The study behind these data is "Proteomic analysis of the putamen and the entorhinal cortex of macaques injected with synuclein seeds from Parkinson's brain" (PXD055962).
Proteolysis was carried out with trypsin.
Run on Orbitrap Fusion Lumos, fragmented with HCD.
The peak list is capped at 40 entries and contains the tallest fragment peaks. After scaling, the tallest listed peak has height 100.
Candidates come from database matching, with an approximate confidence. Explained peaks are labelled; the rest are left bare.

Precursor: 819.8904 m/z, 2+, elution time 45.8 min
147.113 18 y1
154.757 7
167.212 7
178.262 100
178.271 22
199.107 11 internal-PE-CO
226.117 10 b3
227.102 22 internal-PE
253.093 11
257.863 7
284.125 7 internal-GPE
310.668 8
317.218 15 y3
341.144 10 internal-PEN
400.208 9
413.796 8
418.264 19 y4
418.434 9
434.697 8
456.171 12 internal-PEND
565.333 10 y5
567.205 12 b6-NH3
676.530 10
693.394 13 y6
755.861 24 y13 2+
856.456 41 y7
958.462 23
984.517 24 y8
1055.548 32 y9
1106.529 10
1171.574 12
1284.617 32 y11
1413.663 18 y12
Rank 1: AGPENDAQYQFTGIK - 99%
Formula: C72H107N19O25; Theoretical neutral mass: 1637.7686 Da; Matched intensity: 57%; Cleavages seen: 11 of 14; Precursor neutral mass: 1637.766 Da; Stretches of unproven order: A1-G2, N5-D6, G13-I14